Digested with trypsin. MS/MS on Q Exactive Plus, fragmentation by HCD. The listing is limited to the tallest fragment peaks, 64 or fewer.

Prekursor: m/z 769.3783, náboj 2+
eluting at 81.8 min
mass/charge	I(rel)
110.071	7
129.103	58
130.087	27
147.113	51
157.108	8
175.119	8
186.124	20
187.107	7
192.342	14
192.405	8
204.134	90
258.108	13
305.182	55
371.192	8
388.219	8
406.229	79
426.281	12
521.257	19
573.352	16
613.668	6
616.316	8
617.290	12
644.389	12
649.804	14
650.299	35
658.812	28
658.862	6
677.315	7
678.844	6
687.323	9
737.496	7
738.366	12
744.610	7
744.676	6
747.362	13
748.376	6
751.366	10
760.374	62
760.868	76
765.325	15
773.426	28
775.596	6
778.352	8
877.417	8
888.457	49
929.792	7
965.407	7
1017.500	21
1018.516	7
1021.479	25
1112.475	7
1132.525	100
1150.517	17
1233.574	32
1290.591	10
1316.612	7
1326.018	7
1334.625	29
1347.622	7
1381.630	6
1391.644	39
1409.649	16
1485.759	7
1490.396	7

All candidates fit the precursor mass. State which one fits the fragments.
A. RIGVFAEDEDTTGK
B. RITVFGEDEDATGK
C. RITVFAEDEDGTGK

Chosen: A (RIGVFAEDEDTTGK). Count of matched b and y ions: 20 for A, 8 for B and 8 for C.

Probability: 99%
Ion assignments: y1-18 129.103; y1-17 130.087; y1 147.113; y2-18 186.124; y2-17 187.107; y2 204.134; y3 305.182; y4-18 388.219; y4 406.229; b4 426.281; y5 521.257; b5 573.352; b11^2 617.290; b6 644.389; y6 650.299; b12-18^2 658.812; b13-18^2 687.323; precursor-18^2 760.374; precursor-17^2 760.868; y7 765.325; b7 773.426; b8 888.457; y9 965.407; b9 1017.500; y10 1112.475; b10 1132.525; b11 1233.574; b12-18 1316.612; b12 1334.625; b13 1391.644
Probably co-isolated: TSSIEGSVTMNGAER, charge 2, m/z 769.86; its peaks: y1 175.119; y7 778.352; y8 877.417; y10 1021.479; y11 1150.517